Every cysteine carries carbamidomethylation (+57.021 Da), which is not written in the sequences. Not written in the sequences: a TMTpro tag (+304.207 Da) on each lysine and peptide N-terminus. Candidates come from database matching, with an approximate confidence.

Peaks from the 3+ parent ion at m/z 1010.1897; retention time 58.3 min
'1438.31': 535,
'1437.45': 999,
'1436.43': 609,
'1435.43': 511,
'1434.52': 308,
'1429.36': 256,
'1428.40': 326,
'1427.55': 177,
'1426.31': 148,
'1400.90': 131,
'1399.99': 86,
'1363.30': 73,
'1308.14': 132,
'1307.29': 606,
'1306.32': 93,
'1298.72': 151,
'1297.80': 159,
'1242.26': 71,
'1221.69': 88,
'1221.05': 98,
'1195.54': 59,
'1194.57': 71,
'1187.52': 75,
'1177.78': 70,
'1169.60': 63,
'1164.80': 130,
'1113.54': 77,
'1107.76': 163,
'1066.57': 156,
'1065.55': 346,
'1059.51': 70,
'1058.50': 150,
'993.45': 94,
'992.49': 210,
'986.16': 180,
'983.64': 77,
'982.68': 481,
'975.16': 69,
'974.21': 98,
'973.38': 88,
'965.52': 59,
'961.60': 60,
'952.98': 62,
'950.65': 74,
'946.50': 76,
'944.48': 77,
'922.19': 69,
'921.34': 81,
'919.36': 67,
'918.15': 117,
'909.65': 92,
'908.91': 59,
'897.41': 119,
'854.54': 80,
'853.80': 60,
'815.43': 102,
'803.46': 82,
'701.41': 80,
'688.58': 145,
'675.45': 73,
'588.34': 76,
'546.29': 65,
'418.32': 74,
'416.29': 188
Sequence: LQEQFDEQSKENENIGDQLR
How sure: 0.99
Modifications: only the fixed ones | Molecular formula: C116[13C]14H208N32[15N]4O46 | Matched intensity: 40% | Protein match: Golgin subfamily B member 1 (GOLGB1, Q14789) | Position in protein: 1215-1234 | Organism: Homo sapiens | Measured neutral mass: 3027.547 Da | Order not fixed by the main ion series: Q8-K10, G16-D17, Q18-L19
Marked peaks: 416.29 (y3), 418.32 (b1), 546.29 (b2), 588.34 (y5), 675.45 (b3), 701.41 (y6), 803.46 (b4), 815.43 (y7), 918.15 (y13^2), 921.34 (b10^2), 944.48 (y8), 950.65 (b5), 982.68 (y14^2), 986.16 (b11^2), 1058.50 (y9), 1059.51 (y9 13C), 1065.55 (b6), 1066.57 (b6 13C), 1107.76 (b13^2), 1113.54 (y16^2), 1164.80 (b14^2), 1177.78 (y17^2), 1187.52 (y10), 1194.57 (b7), 1195.54 (b7 13C), 1221.05 (b15^2), 1242.26 (y18^2), 1306.32 (y19^2), 1307.29 (b17^2), 1427.55 (b19^2)

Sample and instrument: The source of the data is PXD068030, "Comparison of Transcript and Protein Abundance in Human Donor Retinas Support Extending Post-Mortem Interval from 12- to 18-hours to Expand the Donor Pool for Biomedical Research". Sampled organism(s): Homo sapiens. Proteins were digested with trypsin. Setup: Orbitrap Eclipse, CID. Expect fragment mass errors of up to 0.5 m/z.